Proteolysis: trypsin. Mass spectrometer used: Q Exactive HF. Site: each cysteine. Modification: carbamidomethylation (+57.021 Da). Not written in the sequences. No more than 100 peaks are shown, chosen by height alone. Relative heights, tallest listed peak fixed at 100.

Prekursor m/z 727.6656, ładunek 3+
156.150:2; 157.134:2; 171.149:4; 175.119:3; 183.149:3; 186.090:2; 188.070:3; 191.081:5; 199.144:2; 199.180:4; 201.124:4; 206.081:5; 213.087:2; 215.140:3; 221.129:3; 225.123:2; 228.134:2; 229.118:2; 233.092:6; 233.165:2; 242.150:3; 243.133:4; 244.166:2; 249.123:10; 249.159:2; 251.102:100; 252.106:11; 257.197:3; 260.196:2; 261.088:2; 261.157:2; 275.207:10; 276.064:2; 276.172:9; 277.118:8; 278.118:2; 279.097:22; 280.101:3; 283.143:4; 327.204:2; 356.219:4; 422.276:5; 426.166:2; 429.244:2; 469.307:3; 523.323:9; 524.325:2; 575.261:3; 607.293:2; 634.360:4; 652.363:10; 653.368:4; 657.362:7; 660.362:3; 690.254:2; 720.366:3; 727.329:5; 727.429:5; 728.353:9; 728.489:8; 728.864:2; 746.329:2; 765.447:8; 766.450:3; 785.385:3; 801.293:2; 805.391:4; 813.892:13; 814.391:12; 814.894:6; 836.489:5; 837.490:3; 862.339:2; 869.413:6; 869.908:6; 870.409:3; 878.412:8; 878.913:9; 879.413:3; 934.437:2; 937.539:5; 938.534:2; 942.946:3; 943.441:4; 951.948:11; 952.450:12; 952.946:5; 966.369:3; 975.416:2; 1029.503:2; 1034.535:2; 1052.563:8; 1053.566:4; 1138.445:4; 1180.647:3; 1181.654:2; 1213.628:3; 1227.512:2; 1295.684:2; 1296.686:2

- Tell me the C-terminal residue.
  Lysine, written K.

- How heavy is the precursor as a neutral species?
  2179.975 Da, from (m/z − 1.00728) × 3.

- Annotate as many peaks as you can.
  275.207 y2, 422.276 y3, 523.323 y4, 652.363 y5, 765.447 y6, 836.489 y7, 937.539 y8, 1052.563 y9, 1180.647 y10, 1295.684 y11, 785.385 y13(2+), 813.892 y14(2+), 878.412 y15(2+), 951.948 y16(2+), 279.097 b2, 426.166 b3, 257.197 y2-18, 634.360 y5-18, 869.413 y15-18(2+), 942.946 y16-18(2+), 943.441 y16-17(2+), 261.088 b2-18, 251.102 a2, 215.140 internal IE-28, 221.129 internal TF-28, 225.123 internal IE-18, 243.133 internal IE, 249.123 internal TF, 276.064 internal CD, 276.172 internal FK, 277.118 internal FE, 252.106 a2+i, 280.101 b2+i, 524.325 y4+i, 653.368 y5+i, 766.450 y6+i, 814.391 y14(2+)+i, 814.894 y14(2+)+2i, 837.490 y7+i, 869.908 y15-18(2+)+i, 870.409 y15-18(2+)+2i, 878.913 y15(2+)+i, 879.413 y15(2+)+2i, 952.450 y16(2+)+i, 952.946 y16(2+)+2i, 1053.566 y9+i, 1181.654 y10+i, 1296.686 y11+i

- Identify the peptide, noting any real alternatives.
  1. DYFEGNCDKDTAIETFKK [very high]

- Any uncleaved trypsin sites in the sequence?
  Missed cleavages: 2; C-terminal to K9 and K17.